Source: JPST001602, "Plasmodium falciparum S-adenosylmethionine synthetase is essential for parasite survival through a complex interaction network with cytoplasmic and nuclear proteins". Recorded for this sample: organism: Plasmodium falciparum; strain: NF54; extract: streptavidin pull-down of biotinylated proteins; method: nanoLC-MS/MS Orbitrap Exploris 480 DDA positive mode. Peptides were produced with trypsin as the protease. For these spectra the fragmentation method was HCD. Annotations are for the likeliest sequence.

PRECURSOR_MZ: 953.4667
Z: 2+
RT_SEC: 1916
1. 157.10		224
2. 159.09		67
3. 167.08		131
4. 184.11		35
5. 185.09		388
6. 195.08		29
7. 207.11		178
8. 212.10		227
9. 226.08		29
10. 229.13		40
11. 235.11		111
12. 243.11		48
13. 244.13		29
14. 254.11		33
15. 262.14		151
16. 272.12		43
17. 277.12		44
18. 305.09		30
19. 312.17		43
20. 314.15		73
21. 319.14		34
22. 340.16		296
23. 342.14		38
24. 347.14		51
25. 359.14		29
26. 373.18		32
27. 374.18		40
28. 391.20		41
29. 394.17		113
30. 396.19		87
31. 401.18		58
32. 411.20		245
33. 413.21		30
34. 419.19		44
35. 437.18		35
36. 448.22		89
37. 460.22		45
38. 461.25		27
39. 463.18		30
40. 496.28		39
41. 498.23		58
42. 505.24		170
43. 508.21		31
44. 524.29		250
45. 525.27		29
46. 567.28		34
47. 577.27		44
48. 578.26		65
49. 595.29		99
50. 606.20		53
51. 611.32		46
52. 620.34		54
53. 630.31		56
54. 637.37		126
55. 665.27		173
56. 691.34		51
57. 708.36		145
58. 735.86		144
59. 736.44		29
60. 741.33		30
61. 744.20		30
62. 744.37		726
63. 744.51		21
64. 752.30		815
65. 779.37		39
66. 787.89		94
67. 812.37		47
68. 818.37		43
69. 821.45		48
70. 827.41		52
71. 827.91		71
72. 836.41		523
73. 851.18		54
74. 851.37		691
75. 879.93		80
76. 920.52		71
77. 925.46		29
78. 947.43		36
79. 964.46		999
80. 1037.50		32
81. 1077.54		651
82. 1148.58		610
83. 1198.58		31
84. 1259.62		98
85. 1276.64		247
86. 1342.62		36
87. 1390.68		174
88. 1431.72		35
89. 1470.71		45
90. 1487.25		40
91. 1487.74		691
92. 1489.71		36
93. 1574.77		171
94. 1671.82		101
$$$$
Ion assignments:
262.14,y2 +DK
448.22,y3 +W
505.24,y4 +G
665.27,y5 +C(cam)
752.30,y6 +S
851.37,y7 +V
964.46,y8 +I
1077.54,y9 +I
1148.58,y10 +A
1276.64,y11 +Q
1390.68,y12 +N
1487.74,y13 +P
744.37,y13++
1574.77,y14 +S
787.89,y14++
1671.82,y15 +P
836.41,y15++
879.93,y16++ +S
235.11,b2 +FS
419.19,b4 +PS
244.13,y2-H2O
947.43,y8-NH3
1259.62,y11-NH3
630.31,y11-NH3++
1470.71,y13-NH3
735.86,y13-NH3++
779.37,y14-NH3++
827.41,y15-H2O++
314.15,b3-H2O
401.18,b4-H2O
498.23,b5-H2O
741.33,b7-NH3
812.37,b8-NH3
207.11,a2
157.10,int SP-CO
167.08,int SP-H2O
184.11,int PN-CO
185.09,int SP
212.10,int PN
243.11,int NQ
254.11,int SPS-H2O
272.12,int SPS
305.09,int SC(cam)G
340.16,int PNQ
347.14,int VSC(cam)
396.19,int PSPN
411.20,int PNQA
460.22,int IVSC(cam)
524.29,int PNQAI
595.29,int PSPNQA
637.37,int PNQAII
159.09,imm(W)
827.91,y15-H2O++ isotope
Putative peptide: FSPSPNQAIIVSC(cam)GWDK, probability 0.99
Modifications: carbamidomethylation on C13 | Elemental formula: C85H128N22O26S | Calculated monoisotopic mass: 1904.9091 Da | Intensity explained: 86% | Bond coverage: 15 of 16 | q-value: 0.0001 | Neutral mass: 1904.919 Da | Residues whose order the peaks leave open: D16-K17